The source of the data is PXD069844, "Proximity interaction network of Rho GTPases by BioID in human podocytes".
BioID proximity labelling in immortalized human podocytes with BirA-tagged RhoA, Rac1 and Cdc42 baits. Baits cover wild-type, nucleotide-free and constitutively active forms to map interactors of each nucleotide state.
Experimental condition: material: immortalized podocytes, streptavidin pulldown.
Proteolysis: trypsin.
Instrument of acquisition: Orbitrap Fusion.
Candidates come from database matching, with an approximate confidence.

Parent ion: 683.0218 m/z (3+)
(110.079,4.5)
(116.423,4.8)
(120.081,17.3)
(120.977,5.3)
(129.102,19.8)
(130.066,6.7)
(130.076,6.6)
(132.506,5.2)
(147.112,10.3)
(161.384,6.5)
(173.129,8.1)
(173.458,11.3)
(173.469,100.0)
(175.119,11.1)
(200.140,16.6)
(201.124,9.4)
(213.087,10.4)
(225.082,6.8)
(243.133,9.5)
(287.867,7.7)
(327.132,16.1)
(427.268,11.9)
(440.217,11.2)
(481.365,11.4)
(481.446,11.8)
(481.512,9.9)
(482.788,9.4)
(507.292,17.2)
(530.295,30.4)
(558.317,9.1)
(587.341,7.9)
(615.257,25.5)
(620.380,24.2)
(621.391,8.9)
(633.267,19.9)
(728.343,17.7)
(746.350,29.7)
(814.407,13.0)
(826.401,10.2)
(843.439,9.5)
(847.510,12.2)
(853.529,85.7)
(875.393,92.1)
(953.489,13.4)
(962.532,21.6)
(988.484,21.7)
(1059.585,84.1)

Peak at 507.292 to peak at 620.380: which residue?
For a gap of 113.088, the match is leucine or isoleucine (L/I), with residue mass 113.084.

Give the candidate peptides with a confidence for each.
HGYTSSLELPDNILNFVK
Certainty: 99%

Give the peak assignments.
[(120.08, "imm(F)"), (129.10, "y1-H2O"), (147.11, "y1"), (173.13, "internal SL-CO"), (201.12, "internal SL"), (213.09, "internal PD"), (243.13, "internal LE"), (327.13, "internal PDN"), (440.22, "internal LPDN"), (507.29, "y4"), (530.30, "y9(2+)"), (615.26, "b6-H2O"), (620.38, "y5"), (633.27, "b6"), (728.34, "b7-H2O"), (746.35, "b7"), (847.51, "y7"), (875.39, "b8"), (962.53, "y8"), (988.48, "b9"), (1059.59, "y9")]